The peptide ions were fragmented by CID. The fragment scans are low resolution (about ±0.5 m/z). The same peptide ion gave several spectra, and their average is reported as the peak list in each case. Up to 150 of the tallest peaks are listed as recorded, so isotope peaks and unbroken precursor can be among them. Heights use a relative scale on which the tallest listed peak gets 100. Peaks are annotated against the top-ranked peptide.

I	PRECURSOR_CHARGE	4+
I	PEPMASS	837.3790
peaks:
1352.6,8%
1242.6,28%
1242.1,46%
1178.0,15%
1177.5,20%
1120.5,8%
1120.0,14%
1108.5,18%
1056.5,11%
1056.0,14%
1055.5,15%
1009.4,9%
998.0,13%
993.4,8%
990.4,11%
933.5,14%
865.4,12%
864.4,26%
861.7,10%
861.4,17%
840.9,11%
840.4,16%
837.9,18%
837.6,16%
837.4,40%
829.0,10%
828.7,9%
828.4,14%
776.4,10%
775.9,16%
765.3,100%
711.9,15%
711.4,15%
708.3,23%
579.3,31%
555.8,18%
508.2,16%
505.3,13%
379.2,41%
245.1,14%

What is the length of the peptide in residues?
The peptide has 31 residues.

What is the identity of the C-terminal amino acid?
Arginine, written R.

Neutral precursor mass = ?
Subtract 1.00728 from the m/z and multiply the result by 4: 3345.487 Da.

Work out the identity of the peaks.
379.2 y3 +GFR, 508.2 y4 +E, 579.3 y5 +A, 708.3 y6 +E, 765.3 y7 +G, 864.4 y8 +V, 993.4 y9 +E, 1108.5 y10 +D, 1352.6 y12 +DE, 505.3 b10++, 555.8 b11++ +T, 711.4 b14++ +PTI, 775.9 b15++ +E, 840.4 b16++ +E, 933.5 b18++ +GE, 998.0 b19++ +E, 1055.5 b20++ +D, 1120.0 b21++ +E, 1177.5 b22++ +D, 1242.1 b23++ +E, 828.4 b23+++, 861.4 b24+++ +V, 990.4 b28+++, 1009.4 b10 or b29+++, 865.4 y8 M+1

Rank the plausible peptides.
- RRPGASPTGETPTIEEGEEDEDEVGEAEGFR 0.99

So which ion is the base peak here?
That's y7 at m/z 765.3, in other words the last 7 residues (GEAEGFR), charge 1+.

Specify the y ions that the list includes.
y3, y4, y5, y6, y7, y8, y9, y10 and y12.

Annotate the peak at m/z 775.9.
Peak at m/z 775.9, assigned b15++: the first 15 residues (RRPGASPTGETPTIE), charge 2+.